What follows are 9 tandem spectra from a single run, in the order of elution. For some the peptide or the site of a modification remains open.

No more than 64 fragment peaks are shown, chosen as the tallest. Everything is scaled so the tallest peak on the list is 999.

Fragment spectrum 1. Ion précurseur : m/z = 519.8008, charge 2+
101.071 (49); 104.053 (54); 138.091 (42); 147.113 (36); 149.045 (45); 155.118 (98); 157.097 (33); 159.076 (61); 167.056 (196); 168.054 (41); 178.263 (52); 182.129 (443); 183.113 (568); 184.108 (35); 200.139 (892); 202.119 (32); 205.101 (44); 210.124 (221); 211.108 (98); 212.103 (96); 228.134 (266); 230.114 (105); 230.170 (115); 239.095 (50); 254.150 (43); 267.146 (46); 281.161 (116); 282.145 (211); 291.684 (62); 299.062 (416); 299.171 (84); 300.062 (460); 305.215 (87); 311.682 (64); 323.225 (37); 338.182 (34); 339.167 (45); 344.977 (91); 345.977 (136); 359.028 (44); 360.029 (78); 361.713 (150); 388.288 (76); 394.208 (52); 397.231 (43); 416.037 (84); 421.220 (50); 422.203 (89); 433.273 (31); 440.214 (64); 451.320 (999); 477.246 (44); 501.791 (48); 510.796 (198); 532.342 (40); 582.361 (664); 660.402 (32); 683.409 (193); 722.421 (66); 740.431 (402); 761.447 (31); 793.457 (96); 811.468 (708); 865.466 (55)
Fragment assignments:
y1	451.320
y2	582.361
y3	683.409
y4	740.431
y5	811.468
b2	228.134
b3	299.171
y4-18	722.421
y4-18(2+)	361.713
y5-18	793.457
y5-18(2+)	397.231
b2-18	210.124
b2-17	211.108
b3-18	281.161
b3-17	282.145
b4-18	338.182
b4-17	339.167
b5-17	440.214
a1	101.071
a2	200.139
p-18(2+)	510.796
int GT	159.076
int AGT-18	212.103
int AGT	230.114
immonium M	104.053
tag ion	305.215
Top candidate: QVAGTMK[+304.2071], 99%
Modifications: a TMTpro tag on K7; Chemical formula: C38[13C]7H80N10[15N]2O13S; Protein's organism: Mus musculus

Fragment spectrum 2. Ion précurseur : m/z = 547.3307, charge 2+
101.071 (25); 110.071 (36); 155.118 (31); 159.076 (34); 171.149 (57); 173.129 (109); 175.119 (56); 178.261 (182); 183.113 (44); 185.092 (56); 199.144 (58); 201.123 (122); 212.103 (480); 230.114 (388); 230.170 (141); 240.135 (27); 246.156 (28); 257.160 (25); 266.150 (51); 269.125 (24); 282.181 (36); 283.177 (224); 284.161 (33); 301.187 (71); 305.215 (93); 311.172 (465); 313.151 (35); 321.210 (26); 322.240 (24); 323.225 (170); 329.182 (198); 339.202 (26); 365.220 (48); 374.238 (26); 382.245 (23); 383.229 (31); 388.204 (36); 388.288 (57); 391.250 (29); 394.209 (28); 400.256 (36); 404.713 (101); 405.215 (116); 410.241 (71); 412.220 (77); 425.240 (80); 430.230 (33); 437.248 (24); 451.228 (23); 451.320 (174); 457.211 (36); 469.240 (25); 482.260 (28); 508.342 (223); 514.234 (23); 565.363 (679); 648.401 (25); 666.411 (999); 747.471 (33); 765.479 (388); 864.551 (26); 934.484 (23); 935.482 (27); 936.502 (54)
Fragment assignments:
y1	451.320
y2	508.342
y3	565.363
y4	666.411
y5	765.479
y6	864.551
b3	230.114
b4	329.182
y4-18	648.401
y5-18	747.471
y5-18(2+)	374.238
b3-18	212.103
b4-18	311.172
b5-18	410.241
a2	101.071
a4	301.187
int TG	159.076
int VV-28	171.149
int TV-28	173.129
int TV-18	183.113
int VV	199.144
int TV	201.123
tag ion	305.215
Top candidate: GATVVTGGK[+304.2071], 99%
Modifications: a TMTpro tag on K9; Chemical formula: C41[13C]7H85N11[15N]2O15; Protein's organism: Mus musculus

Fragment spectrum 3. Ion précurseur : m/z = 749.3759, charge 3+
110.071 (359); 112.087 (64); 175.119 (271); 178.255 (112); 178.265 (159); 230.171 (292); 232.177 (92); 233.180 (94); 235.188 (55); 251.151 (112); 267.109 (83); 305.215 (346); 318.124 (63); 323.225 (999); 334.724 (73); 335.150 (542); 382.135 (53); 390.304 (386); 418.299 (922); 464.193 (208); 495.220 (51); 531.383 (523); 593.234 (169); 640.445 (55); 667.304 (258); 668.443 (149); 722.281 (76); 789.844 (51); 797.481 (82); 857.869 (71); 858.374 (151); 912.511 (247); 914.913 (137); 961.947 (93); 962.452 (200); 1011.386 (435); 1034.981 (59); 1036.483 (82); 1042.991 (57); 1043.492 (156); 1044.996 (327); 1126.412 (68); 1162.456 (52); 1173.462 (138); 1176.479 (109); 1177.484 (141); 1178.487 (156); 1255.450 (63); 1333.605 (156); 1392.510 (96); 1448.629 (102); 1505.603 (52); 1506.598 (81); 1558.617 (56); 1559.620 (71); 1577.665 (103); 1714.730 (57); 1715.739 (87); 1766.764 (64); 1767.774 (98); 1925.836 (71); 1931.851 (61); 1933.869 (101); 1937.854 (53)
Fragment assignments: -
Top candidate: unidentified

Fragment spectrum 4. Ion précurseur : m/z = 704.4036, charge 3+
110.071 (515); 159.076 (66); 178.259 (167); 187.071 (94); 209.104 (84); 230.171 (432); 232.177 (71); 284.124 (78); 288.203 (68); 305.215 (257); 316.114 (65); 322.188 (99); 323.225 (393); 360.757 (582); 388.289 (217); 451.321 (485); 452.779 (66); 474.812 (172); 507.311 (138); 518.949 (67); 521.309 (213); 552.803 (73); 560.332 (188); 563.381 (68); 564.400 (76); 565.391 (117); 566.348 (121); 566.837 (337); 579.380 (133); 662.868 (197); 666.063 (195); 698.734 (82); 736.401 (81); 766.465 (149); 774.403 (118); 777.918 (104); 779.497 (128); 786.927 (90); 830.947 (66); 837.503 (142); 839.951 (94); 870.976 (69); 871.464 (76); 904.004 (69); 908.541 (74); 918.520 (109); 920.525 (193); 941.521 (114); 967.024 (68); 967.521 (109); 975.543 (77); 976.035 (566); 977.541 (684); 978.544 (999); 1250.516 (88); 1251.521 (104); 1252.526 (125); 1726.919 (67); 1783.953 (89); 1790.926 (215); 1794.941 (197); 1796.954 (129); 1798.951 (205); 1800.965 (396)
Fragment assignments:
y1	451.321
y2	564.400
y4	779.497
y5	908.541
y12(3+)	666.063
b2	187.071
b3	316.114
b7(2+)	552.803
b11(2+)	774.403
b12(2+)	830.947
a2	159.076
p-17(3+)	698.734
tag ion	305.215
Top candidate: DAEEAK[+304.2071]RVESQLK[+304.2071], 85%; alternatively another sequence or form, 15%
Modifications: a TMTpro tag on K6 and a TMTpro tag on K13; Chemical formula: C78[13C]14H157N21[15N]4O30; Protein's organism: Mus musculus

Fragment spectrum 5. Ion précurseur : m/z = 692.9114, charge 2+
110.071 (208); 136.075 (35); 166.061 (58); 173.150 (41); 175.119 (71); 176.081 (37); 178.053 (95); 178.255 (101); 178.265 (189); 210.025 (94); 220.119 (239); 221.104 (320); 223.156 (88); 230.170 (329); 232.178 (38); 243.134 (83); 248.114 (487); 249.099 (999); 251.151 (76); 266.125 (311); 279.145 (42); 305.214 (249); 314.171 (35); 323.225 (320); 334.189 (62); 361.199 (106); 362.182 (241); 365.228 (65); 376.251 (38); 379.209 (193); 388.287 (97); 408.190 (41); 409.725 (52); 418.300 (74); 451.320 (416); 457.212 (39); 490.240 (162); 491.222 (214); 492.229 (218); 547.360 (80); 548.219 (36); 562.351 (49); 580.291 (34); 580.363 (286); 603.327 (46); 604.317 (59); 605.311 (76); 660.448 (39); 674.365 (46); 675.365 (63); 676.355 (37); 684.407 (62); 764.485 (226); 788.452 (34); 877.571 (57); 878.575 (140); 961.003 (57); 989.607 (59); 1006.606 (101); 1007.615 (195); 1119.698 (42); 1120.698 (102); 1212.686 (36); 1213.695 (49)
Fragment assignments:
y1	451.320
y2	580.363
y4	764.485
y5	877.571
y6	1006.606
y7	1119.698
b2	266.125
b3	379.209
y2-18	562.351
b2-18	248.114
b2-17	249.099
b3-18	361.199
b3-17	362.182
b4-18	490.240
b4-17	491.222
b5-18	603.327
b6-18	674.365
int HI-28	223.156
int IE	243.134
int HI	251.151
int ELA	314.171
immonium H	110.071
tag ion	305.214
Top candidate: QHIELALEK[+304.2071], 99%
Modifications: a TMTpro tag on K9; Chemical formula: C56[13C]7H106N14[15N]2O18; Protein's organism: Mus musculus

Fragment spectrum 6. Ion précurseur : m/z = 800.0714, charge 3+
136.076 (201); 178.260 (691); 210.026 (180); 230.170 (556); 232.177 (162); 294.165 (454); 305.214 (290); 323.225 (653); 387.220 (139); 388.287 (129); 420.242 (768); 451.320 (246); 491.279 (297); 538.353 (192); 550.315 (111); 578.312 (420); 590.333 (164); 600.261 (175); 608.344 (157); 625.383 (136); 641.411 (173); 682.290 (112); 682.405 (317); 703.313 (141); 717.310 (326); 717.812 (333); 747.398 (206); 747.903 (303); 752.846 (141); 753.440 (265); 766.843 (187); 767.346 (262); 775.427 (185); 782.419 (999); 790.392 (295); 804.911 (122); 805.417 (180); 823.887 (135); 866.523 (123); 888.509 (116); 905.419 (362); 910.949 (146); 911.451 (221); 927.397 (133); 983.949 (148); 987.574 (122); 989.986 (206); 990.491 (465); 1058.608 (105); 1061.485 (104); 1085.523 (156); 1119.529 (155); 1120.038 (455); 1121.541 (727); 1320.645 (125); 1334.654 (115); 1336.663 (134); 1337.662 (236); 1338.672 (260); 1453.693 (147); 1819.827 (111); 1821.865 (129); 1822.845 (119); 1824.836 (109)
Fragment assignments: -
Top candidate: unidentified

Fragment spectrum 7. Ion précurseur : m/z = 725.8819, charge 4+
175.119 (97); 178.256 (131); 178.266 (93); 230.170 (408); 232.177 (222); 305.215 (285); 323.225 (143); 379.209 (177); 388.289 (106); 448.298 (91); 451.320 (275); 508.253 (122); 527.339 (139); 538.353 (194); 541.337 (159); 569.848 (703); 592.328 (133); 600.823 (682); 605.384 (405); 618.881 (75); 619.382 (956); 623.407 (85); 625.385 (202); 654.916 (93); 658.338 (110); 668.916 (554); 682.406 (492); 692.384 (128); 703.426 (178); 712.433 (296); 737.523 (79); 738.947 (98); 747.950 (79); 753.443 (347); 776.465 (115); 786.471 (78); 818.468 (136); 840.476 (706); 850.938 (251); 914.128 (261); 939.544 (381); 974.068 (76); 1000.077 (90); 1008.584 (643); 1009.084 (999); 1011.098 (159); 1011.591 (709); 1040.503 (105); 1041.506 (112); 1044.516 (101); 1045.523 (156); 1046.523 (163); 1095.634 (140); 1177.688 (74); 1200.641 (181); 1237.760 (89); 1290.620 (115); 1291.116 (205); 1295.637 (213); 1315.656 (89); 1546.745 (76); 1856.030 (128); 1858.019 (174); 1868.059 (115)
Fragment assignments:
y1	175.119
y3	379.209
y4	508.253
y7	1200.641
y7(2+)	600.823
y8	1315.656
y8(2+)	658.338
b3	592.328
b7(2+)	692.384
b10(2+)	850.938
tag ion	305.215
Top candidate: [+304.2071]-SAETEK[+304.2071]EMAN[+0.9840]MK[+304.2071]EEFGR, 85%; alternatively another sequence or form, 15%
Modifications: a TMTpro tag on the N-terminus, a TMTpro tag on K6, deamidation on N10 and a TMTpro tag on K12; Chemical formula: C105[13C]21H205N25[15N]6O41S2; Protein's organism: Mus musculus

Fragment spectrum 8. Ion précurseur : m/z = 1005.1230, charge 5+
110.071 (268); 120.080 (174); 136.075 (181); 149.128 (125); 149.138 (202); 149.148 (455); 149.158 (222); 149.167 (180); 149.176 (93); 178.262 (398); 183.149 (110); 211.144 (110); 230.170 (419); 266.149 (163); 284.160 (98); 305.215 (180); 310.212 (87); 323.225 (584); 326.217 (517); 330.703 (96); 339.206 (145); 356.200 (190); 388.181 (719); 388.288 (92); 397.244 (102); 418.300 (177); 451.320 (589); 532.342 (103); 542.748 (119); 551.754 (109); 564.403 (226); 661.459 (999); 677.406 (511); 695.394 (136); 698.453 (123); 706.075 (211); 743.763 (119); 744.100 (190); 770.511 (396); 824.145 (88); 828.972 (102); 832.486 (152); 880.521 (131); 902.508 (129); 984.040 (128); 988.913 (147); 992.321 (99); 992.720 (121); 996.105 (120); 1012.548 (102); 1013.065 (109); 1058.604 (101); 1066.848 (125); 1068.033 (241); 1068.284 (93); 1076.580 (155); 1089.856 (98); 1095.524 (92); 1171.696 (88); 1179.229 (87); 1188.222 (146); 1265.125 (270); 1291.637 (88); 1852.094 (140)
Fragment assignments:
y1	451.320
y2	564.403
y3	661.459
b1	418.300
b2	532.342
b5	832.486
b10(2+)	695.394
b13(2+)	828.972
b14(2+)	902.508
b15(2+)	984.040
b16(2+)	1012.548
b17(2+)	1076.580
int PIV	310.212
immonium H	110.071
immonium F	120.080
immonium Y	136.075
tag ion	305.215
Top candidate: [+304.2071]-LNQATVTSNRPGLFYGQC[+57.0215]SEIC[+57.0215]GSNHSFMPIVLEM[+15.9949]VPLK[+304.2071] selected as M+2, 55%; alternatively [+304.2071]-LNQATVTSNRPGLFYGQC[+57.0215]SEIC[+57.0215]GSNHSFM[+15.9949]PIVLEMVPLK[+304.2071] selected as M+2, 25%; alternatively another sequence or form, 20%
Same sequence; the site is what is uncertain.

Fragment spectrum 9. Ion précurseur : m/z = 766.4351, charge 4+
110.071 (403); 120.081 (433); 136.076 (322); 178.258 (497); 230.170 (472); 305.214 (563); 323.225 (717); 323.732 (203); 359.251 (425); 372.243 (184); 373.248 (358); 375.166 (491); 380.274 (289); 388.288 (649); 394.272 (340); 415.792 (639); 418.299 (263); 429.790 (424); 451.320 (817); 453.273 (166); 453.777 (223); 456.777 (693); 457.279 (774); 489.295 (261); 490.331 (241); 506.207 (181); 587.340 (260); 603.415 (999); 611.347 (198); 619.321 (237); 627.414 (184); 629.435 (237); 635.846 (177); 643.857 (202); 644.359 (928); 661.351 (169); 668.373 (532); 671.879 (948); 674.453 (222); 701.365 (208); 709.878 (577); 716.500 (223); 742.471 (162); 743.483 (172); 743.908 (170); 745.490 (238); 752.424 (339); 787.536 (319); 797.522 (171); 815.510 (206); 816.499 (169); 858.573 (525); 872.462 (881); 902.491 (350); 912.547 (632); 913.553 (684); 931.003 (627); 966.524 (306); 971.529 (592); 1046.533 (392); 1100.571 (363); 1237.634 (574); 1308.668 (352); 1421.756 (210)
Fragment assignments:
y1	451.320
y2	611.347
y3	668.373
y5	872.462
y6	971.529
y7	1100.571
y8	1237.634
y8(2+)	619.321
y9	1308.668
y10	1421.756
y14(2+)	902.491
y15(2+)	931.003
y16(2+)	966.524
y17(2+)	1046.533
b2	490.331
b3	603.415
b4	716.500
b5	787.536
b5(2+)	394.272
b6	858.573
b6(2+)	429.790
b16(2+)	913.553
immonium H	110.071
immonium F	120.081
tag ion	305.214
Top candidate: K[+304.2071]GLIAAIC[+57.0215]AGPTALLAHEVGFGC[+57.0215]K[+304.2071], 95%
Modifications: a TMTpro tag on K1, carbamidomethylation on C8, carbamidomethylation on C23 and a TMTpro tag on K24; Chemical formula: C125[13C]14H230N32[15N]4O36S2; Protein's organism: Mus musculus

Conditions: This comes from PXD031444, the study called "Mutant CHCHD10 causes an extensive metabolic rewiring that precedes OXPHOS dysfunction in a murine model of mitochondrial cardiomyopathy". Origin (species): Mus musculus. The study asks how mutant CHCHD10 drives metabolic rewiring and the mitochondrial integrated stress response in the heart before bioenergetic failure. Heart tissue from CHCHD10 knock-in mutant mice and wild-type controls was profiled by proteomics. Conditions of this sample: material: heart. The peptides come from proteins digested with trypsin. Spectra from Orbitrap Fusion Lumos, fragmentation method HCD.